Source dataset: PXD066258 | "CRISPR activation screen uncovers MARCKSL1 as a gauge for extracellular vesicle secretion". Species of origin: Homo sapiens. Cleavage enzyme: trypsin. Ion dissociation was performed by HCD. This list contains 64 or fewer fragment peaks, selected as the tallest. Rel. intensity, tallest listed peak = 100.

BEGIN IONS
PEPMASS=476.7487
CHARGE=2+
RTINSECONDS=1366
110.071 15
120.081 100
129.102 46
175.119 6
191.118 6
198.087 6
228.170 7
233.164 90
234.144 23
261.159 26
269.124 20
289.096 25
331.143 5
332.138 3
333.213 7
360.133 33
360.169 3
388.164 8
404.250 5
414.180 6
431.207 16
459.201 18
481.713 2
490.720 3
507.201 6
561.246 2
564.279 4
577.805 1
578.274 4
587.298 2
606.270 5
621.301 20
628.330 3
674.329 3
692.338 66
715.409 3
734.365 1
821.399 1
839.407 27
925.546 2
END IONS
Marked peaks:
- 120.08: Imm-F
- 228.17: VK internal
- 233.16: a2
- 234.14: y2
- 261.16: b2
- 289.10: AGC(+57.02) internal
- 331.14: C(+57.02)AV internal
- 333.21: y3
- 360.13: AGC(+57.02)A internal
- 388.16: GC(+57.02)AV internal
- 404.25: y4
- 564.28: y5
- 621.30: y6
- 674.33: y7-H2O
- 692.34: y7
- 821.40: y8-H2O
- 839.41: y8
Possible identities:
1. LFAGC(+57.02)AVKS - confident
Modifications: carbamidomethylation on C5
Elemental formula: C42H69N11O12S
Calculated mass: 951.4848 Da
Precursor mass error: -2.0 ppm
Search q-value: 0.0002
Protein's organism: Homo sapiens
Neutral mass: 951.483 Da
Residues whose order the peaks leave open: K8-S9